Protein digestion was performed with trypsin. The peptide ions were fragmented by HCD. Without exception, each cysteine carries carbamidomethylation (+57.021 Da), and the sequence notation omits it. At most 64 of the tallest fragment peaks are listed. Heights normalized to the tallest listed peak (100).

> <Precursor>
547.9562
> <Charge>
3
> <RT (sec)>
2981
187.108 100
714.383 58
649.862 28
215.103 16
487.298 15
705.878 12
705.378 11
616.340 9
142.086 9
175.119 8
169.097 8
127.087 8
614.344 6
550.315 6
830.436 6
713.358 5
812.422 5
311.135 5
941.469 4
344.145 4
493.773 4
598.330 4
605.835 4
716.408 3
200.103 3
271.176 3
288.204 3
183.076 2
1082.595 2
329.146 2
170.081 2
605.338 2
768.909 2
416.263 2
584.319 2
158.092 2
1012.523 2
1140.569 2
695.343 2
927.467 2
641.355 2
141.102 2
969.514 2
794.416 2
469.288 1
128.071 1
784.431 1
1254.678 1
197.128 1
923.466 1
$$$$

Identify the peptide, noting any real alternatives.
DVEAQLRRLQEER
Assignment confidence: fairly confident

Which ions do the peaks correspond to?
| m/z | ion |
|---|---|
| 187.108 | a2 |
| 714.383 | y11++ |
| 649.862 | y10++ |
| 215.103 | b2 |
| 705.878 | y11-NH3++ |
| 705.378 | y11-H2O++ |
| 175.119 | y1 |
| 614.344 | y9++ |
| 550.315 | y8++ |
| 830.436 | y6 |
| 812.422 | b7 |
| 344.145 | b3 |
| 493.773 | y7++ |
| 605.835 | y9-NH3++ |
| 200.103 | internal-AQ |
| 1082.595 | y8-NH3 |
| 605.338 | b10++ |
| 158.092 | y1-NH3 |
| 641.355 | y10-NH3++ |
| 969.514 | y7-NH3 |
| 794.416 | b7-H2O |

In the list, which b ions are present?
b2, b3, b7 and b10.